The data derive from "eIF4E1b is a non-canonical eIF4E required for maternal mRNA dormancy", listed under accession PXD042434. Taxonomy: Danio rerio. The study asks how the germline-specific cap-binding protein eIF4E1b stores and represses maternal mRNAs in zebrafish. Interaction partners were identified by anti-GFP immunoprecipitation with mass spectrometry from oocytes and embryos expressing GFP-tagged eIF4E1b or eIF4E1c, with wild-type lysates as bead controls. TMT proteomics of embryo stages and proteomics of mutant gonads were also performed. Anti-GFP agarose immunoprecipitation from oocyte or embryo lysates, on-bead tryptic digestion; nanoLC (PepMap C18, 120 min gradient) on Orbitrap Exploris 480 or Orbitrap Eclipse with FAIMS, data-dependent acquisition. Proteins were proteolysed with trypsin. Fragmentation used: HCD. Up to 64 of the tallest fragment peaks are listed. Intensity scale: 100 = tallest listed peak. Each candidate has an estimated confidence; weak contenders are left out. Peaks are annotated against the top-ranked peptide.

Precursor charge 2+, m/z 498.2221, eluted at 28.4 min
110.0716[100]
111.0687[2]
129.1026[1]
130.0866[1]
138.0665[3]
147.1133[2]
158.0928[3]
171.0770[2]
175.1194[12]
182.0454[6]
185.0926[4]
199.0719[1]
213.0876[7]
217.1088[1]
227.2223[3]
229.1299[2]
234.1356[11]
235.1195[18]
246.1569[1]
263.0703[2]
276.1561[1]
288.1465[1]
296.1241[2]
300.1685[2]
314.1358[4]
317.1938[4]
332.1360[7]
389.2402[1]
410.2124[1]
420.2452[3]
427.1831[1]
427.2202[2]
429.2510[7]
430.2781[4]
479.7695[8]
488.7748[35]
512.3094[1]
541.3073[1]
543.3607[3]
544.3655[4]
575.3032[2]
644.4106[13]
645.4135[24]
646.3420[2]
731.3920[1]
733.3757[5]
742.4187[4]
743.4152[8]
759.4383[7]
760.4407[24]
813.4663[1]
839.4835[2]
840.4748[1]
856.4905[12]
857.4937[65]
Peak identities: 147.1133 -> y1 +K, 276.1561 -> y2 +E, 389.2402 -> y3 +L, 575.3032 -> y5 +GE, 646.3420 -> y6 +A, 733.3757 -> y7 +S, 263.0703 -> b2 +DM[Oxidation], 129.1026 -> y1-H2O, 130.0866 -> y1-NH3, 199.0719 -> b2-CH4SO
Proposed peptides:
- DM[Oxidation]SAGELEK, 90%
Modified residues: oxidation on M2; Formula: C39H66N10O18S; Theoretical neutral mass: 994.4277 Da; Error: +1.9 ppm; Cleavages seen: 6 of 8; Protein's organism: Danio rerio; Order not fixed by the main ion series: D1-M2, G5-E6